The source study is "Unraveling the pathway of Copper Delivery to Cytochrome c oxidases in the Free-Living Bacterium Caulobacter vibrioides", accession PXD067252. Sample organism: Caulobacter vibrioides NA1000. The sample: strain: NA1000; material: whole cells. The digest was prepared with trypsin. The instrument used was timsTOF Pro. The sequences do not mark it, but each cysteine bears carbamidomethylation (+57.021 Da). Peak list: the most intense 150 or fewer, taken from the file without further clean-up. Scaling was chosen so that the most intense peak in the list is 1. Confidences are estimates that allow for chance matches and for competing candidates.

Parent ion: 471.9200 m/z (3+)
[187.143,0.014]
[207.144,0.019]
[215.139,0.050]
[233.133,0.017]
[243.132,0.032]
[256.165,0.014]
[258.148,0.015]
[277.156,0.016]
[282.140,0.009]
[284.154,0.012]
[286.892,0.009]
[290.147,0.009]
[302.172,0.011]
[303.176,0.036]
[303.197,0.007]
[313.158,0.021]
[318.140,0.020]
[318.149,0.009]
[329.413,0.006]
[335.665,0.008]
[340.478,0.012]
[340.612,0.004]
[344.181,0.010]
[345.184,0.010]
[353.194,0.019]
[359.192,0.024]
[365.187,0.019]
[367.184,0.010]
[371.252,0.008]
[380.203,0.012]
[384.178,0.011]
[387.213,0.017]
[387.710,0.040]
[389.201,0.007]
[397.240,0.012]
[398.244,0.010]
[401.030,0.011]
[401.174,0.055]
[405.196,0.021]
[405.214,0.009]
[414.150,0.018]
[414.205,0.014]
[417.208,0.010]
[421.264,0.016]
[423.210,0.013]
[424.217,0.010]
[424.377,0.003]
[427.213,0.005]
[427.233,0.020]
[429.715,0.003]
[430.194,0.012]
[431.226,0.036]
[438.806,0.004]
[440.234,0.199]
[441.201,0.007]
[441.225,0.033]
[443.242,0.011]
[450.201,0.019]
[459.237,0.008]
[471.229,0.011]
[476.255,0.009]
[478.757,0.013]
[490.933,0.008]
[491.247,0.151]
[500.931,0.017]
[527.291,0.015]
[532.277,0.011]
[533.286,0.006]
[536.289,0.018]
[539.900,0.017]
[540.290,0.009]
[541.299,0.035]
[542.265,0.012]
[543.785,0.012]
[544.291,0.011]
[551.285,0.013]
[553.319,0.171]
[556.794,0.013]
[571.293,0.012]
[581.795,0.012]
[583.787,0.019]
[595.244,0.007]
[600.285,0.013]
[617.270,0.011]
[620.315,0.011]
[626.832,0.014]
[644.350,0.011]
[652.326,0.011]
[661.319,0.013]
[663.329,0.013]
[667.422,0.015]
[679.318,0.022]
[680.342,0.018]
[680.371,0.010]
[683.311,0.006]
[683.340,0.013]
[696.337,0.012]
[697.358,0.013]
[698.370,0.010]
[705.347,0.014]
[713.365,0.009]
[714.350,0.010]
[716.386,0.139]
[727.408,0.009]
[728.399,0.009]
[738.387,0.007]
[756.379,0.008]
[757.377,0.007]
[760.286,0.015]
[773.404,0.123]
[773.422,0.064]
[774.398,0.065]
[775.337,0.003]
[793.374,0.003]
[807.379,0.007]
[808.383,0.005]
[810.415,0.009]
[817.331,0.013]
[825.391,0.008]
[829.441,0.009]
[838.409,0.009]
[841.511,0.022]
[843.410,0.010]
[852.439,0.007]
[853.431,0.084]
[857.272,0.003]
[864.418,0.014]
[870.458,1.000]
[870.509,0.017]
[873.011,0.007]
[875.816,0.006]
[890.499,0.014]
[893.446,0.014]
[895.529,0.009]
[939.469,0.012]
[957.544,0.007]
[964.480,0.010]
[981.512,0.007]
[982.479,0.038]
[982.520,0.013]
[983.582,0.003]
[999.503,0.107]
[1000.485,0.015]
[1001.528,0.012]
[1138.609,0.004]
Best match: TVTLEPGYLHQR, probability 99%
PTMs: none; Calculated monoisotopic mass: 1412.7412 Da; Intensity explained: 61%; Protein match: DUF2490 domain-containing protein (CCNA_01347, A0A0H3C723); Organism: Caulobacter vibrioides; Neutral mass: 1412.738 Da
Assignments: 187.143 is internal-TL-CO, 215.139 is internal-TL, 243.132 is internal-LE, 277.156 is internal-YL, 284.154 is b3-H2O, 302.172 is b3, 303.176 is y2, 344.181 is internal-TLE, 397.240 is b4-H2O, 405.214 is y10+++, 423.210 is y3-NH3, 427.213 is y7-NH3++, 431.226 is internal-PGYL, 440.234 is y3, 491.247 is y8-H2O++, 536.289 is y4-NH3, 553.319 is y4, 556.794 is y9++, 620.315 is b11++, 680.371 is b7-H2O, 698.370 is b7, 716.386 is y5, 756.379 is y6-NH3, 757.377 is y6-NH3 isotope, 773.404 is y6, 843.410 is b8-H2O, 853.431 is y7-NH3, 870.458 is y7, 982.479 is y8-NH3, 999.503 is y8